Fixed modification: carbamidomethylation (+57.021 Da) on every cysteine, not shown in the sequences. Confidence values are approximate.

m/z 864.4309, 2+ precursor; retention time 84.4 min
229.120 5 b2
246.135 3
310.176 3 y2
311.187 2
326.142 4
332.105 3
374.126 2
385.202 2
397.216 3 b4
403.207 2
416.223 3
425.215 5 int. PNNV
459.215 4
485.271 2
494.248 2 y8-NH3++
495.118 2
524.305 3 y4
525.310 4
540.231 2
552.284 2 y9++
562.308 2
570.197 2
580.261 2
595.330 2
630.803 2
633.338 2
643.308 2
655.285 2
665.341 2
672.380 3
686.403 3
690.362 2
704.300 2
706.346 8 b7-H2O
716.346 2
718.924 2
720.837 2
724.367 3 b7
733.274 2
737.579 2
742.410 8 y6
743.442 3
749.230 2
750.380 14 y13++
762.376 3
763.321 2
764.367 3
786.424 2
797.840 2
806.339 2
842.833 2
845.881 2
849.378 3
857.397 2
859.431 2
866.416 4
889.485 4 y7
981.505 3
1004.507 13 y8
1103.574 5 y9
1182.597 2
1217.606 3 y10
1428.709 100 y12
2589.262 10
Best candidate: DLAPNNVDFAFTLYK (prob. 0.99)
Modifications: none
Chemical formula: C81H118N18O24
Calculated mass: 1726.8566 Da
Mass error: -5.4 ppm
Explained intensity: 59%
Backbone bonds with an ion: 10 of 14
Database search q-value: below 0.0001
Protein match: Corticosteroid-binding globulin (SERPINA6, E1BF81)
Protein's organism: Bos taurus
Measured neutral mass: 1726.847 Da
Residues the ladder does not order: D1-L2, A10-F11, T12-L13, Y14-K15

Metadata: Species of origin: Bos taurus. Conditions of this sample: material: pool of 4 embryos; time: 8-12 cell stage. The digesting enzyme was trypsin. The instrument in this experiment was timsTOF.